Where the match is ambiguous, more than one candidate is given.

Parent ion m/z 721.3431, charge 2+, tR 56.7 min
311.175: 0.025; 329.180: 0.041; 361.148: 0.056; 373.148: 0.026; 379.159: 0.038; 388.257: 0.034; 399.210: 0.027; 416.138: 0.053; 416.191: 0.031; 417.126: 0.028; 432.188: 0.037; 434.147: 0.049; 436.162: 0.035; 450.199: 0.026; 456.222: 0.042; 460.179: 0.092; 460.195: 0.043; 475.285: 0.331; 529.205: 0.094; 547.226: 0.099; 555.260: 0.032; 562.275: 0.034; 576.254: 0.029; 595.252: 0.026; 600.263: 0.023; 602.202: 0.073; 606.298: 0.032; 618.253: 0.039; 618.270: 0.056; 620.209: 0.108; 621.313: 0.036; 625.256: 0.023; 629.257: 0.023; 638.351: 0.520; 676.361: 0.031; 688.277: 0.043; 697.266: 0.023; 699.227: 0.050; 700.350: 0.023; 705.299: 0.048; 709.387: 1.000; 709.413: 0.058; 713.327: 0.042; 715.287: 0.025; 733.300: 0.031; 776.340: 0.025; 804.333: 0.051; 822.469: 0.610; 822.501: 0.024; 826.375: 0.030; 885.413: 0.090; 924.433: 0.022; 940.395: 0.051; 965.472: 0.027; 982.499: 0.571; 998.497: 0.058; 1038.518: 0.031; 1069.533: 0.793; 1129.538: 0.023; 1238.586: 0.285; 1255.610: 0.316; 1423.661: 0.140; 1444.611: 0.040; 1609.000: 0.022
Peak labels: 388.257 y3 +QLK; 475.285 y4 +S; 638.351 y5 +Y; 709.387 y6 +A; 822.469 y7 +I; 982.499 y8 +C[+57.0215]; 1069.533 y9 +S; 1255.610 y10 +W; 373.148 b3 +GEW; 460.179 b4 +S; 620.209 b5 +C[+57.0215]; 733.300 b6 +I; 804.333 b7 +A; 965.472 y8-NH3; 1238.586 y10-NH3; 602.202 b5-H2O; 715.287 b6-H2O; 432.188 a4; 705.299 a6; 776.340 a7; 329.180 internal-SQL; 361.148 internal-YSQ-H2O; 379.159 internal-YSQ; 416.138 internal-WSC[+57.0215]-H2O; 434.147 internal-WSC[+57.0215]; 450.199 internal-AYSQ
Best candidate: GEWSC[+57.0215]IAYSQLK, 0.90; GEWSC[+57.0215]LAYSQLK, 0.05
Chemical formula: C64H96N16O20S; Monoisotopic mass: 1440.6708 Da; Bonds covered: 8 of 11; Measured neutral mass: 1440.672 Da; Order not fixed by the main ion series: G1-E2, Q10-K12

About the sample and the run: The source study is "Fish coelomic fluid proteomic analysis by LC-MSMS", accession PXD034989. Cleaved with trypsin. Run on timsTOF Pro.